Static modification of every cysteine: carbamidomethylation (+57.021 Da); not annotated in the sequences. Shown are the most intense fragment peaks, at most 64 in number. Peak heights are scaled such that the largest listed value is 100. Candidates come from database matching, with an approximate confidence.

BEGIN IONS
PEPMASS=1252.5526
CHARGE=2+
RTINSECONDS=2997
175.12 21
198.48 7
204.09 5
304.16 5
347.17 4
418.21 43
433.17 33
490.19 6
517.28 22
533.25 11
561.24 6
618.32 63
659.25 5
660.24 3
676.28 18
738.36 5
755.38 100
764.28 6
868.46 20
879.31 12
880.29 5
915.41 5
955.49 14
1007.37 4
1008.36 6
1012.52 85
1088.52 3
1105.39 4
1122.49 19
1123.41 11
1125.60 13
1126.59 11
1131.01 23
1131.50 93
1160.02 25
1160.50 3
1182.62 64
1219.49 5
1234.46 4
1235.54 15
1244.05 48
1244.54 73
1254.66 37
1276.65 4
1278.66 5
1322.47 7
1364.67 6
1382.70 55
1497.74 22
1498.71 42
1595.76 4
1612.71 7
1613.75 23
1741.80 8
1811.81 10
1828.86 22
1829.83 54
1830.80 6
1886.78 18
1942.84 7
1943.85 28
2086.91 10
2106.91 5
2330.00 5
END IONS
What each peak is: {"y1": 175.12, "y2": 304.16, "y3": 418.21, "internal PGYD": 433.17, "y4": 517.28, "a5": 533.25, "b5": 561.24, "y5": 618.32, "b6": 676.28, "y6-NH3": 738.36, "y6": 755.38, "y7": 868.46, "y8": 955.49, "b9": 1007.37, "y9": 1012.52, "y21-NH3++": 1122.49, "y10": 1125.60, "y21++": 1131.01, "y11": 1182.62, "precursor-NH3++": 1244.05, "b12": 1322.47, "y13-H2O": 1364.67, "y13": 1382.70, "y14": 1497.74, "y15-NH3": 1595.76, "y16": 1741.80, "y17-NH3": 1811.81, "y17": 1828.86, "b18": 1886.78, "y18": 1943.85, "b20": 2086.91, "y19": 2106.91, "b22": 2330.00}
Proposed sequence: WGPGYDSEDDEAGLGSIHTVNER
How sure: 0.99
Elemental formula: C106H154N30O41; Intensity explained: 62%; Cleavages seen: 18 of 22; From protein: Peptidase M20 dimerisation domain-containing protein (SMACR_08404, A0A8S8ZI54); Location: 548-570; Organism: Sordaria macrospora; Observed mass: 2503.091 Da; Residues whose order the peaks leave open: W1-G2, P3-G4, E8-D9, E11-A12

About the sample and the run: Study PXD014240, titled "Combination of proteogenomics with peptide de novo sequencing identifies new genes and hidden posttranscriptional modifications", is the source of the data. organism=Sordaria macrospora. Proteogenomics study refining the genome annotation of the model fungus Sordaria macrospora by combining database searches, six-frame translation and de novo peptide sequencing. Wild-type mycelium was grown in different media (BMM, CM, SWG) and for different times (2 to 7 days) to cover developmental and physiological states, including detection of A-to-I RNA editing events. Sample details: strain: R19027 (wild type); genotype: wild type; genome: PRJNA391581; material: mycelium; time: 7 days; medium: BMM liquid medium; method: trypsin digestion, pH 8. Cleavage enzyme: trypsin.